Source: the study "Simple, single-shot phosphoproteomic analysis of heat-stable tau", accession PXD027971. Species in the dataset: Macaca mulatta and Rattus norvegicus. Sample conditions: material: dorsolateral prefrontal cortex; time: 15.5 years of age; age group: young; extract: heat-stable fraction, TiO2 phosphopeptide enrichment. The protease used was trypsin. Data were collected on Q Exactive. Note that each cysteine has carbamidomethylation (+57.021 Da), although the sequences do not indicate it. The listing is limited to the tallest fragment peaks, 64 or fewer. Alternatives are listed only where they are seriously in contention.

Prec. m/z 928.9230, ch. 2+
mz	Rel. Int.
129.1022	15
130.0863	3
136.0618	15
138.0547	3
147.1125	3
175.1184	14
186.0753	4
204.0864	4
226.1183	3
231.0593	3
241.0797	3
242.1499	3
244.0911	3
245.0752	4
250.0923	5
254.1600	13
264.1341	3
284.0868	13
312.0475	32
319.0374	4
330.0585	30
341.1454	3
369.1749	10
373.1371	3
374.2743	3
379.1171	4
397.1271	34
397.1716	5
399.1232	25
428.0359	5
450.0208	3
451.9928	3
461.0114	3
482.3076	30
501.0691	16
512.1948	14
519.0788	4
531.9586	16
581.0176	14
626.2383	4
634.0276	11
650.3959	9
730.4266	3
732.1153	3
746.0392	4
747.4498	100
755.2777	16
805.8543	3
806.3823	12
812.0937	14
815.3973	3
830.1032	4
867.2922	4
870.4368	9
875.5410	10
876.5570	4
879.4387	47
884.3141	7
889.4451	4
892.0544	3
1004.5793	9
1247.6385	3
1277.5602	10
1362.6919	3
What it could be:
- (ac)-S(ph)DGLDNEEKPPAPPLR (prob. 99%)
Modified residues: acetylation on the N-terminus and phosphorylation on S1; Monoisotopic mass: 1855.8353 Da; Precursor mass error: -2.1 ppm; Backbone bonds with an ion: 7 of 15; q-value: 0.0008; Measured neutral mass: 1855.831 Da
Interpreted peaks: [(175.1184, "y1"), (284.0868, "b3-H3PO4"), (373.1371, "int. NEE"), (397.1716, "b4-H3PO4"), (482.3076, "y4"), (512.1948, "b5-H3PO4"), (626.2383, "b6-H3PO4"), (650.3959, "y6"), (730.4266, "y7-NH3"), (747.4498, "y7"), (755.2777, "b7-H3PO4"), (875.5410, "y8"), (884.3141, "b8-H3PO4"), (1004.5793, "y9"), (1277.5602, "b12-H3PO4"), (1362.6919, "y12")]